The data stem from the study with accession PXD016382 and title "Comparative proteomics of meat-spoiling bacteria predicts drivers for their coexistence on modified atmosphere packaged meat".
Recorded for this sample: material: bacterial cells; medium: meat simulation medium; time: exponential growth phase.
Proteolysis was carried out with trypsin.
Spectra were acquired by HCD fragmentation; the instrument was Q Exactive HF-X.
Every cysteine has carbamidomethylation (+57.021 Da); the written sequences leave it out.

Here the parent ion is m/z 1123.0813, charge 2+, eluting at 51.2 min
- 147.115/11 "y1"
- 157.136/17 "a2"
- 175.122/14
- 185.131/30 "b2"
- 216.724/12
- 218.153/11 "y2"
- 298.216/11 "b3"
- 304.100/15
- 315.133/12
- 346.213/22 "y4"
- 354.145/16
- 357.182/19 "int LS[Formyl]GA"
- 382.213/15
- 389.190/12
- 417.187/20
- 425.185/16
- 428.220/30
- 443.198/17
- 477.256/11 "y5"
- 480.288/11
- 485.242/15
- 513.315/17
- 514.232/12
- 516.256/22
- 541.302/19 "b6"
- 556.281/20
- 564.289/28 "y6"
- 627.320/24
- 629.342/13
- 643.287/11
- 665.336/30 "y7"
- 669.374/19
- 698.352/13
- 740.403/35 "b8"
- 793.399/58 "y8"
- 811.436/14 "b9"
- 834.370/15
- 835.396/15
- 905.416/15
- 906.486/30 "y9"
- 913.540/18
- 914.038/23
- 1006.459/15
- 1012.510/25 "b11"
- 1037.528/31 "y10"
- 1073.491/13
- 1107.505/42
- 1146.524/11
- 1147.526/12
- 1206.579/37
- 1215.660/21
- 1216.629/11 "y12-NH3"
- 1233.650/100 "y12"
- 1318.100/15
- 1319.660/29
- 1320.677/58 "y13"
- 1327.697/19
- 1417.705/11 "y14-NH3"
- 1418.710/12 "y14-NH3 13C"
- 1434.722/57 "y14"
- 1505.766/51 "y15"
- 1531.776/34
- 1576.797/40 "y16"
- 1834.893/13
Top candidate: AILS[Formyl]GAQAANSPVMIQTSMGAAK (85%) / other (15%)
Mods: formylation on S4; Chemical formula: C94H161N27O32S2; Theoretical neutral mass: 2244.1242 Da; Precursor mass error: +10.6 ppm; Explained intensity: 51%; Neutral mass: 2244.148 Da; Order taken from the database: A1-I2, S4-A6, P12-V13, G20-A21